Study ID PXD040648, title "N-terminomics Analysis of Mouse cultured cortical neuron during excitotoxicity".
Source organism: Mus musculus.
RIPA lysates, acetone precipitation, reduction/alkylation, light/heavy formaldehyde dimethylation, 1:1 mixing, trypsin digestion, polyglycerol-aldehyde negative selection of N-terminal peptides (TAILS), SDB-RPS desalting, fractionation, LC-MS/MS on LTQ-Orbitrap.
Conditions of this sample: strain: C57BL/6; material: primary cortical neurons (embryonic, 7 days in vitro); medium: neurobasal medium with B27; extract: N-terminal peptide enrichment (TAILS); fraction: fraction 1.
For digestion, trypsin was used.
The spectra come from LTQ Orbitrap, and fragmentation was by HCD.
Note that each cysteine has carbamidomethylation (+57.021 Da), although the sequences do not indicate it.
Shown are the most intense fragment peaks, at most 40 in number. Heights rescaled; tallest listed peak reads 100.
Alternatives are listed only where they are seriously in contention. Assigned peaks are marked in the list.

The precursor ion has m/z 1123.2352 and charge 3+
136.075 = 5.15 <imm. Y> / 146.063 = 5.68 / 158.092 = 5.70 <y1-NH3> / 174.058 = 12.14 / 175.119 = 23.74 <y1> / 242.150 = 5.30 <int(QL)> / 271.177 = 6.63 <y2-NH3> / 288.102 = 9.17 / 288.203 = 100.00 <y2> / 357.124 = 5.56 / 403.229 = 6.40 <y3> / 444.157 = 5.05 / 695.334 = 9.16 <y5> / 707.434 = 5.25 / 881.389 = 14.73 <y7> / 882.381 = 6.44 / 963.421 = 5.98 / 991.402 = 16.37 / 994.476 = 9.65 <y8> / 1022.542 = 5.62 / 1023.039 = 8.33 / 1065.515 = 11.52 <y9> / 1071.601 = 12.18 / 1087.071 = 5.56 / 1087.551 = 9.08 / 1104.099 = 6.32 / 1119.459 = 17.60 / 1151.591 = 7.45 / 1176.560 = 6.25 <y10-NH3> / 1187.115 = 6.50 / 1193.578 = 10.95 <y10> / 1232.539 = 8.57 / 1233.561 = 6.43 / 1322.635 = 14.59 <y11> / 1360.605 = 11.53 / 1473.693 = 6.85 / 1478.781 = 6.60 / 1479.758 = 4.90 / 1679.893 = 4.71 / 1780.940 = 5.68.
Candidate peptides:
1. (+28.03)-M(+15.99)NSSDEEK(+28.03)QLQLITSLK(+28.03)EQAIGEYEDLR | 0.40
Measured neutral mass: 3366.684 Da